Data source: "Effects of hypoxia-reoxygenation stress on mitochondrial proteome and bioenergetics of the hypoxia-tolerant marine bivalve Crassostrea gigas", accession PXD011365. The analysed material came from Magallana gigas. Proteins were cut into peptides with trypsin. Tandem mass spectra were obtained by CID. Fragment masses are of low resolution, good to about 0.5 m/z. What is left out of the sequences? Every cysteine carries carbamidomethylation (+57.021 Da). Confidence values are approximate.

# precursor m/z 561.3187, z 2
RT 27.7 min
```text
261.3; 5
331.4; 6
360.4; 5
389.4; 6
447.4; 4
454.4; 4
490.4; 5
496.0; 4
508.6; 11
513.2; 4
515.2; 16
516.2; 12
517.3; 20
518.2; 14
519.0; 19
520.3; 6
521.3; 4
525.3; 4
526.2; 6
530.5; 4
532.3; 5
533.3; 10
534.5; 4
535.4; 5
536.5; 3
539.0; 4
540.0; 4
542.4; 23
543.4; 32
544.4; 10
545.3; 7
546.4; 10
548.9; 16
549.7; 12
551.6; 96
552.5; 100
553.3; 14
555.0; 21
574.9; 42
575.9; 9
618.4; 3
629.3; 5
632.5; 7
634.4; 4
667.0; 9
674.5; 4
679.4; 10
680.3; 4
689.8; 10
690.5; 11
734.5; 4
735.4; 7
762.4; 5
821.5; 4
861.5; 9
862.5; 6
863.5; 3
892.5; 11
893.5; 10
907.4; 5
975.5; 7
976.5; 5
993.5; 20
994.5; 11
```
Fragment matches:
  261.3 y2
  360.4 y3
  546.4 y5
  552.5 prec-H2O++
  674.5 y6
  734.5 a7
  762.4 b7
  821.5 y7
  861.5 b8
  862.5 b8 iso1
  892.5 y8
  993.5 y9
  994.5 y9 iso1
Ranking: {"KTAFQSVVNK": 0.99}
Elemental formula: C50H84N14O15 | Share of listed intensity explained: 25% | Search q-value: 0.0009 | Stretches of unproven order: S6-V7, N9-K10